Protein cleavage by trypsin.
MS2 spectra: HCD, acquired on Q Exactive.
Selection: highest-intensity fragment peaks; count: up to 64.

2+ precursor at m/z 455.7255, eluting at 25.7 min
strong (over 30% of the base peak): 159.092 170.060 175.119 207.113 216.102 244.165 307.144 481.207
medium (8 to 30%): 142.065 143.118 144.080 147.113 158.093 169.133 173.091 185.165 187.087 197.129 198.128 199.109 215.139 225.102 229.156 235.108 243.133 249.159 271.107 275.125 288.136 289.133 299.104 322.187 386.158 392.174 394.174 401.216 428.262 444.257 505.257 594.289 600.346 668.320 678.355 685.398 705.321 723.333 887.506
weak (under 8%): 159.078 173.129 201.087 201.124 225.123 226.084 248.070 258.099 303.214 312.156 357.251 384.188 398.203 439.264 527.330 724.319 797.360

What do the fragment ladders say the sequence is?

The precursor has m/z 455.7255 and charge 2+, which gives a neutral mass of 909.436 Da.

With water plus a proton (19.018) as the starting point, the y ladder from the C-terminus reads:
y1 175.119: +156.101 = R
y3 392.174: +217.055 = a gap, perhaps C(+57.02) + G
y4 505.257: +113.083 = L/I
y5 668.320: +163.063 = Y
y6 797.360: +129.040 = E
Mass difference, last y ion to MH+: 113.08 = L/I

The steps fix LEYL[217.055]R, where a mass stands for residues that they leave open. Read L as L or I.

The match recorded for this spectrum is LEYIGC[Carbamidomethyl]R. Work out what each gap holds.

The gap of 217.055 is GC[Carbamidomethyl], calculated 217.052.
Whole peptide: calculated 909.438 Da, measured 909.436.

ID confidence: very high
What each peak is: 175.119 = y1 | 392.174 = y3 | 505.257 = y4 | 668.320 = y5 | 797.360 = y6 | 243.133 = b2 | 158.093 = y1-17 | 225.123 = b2-18 | 215.139 = a2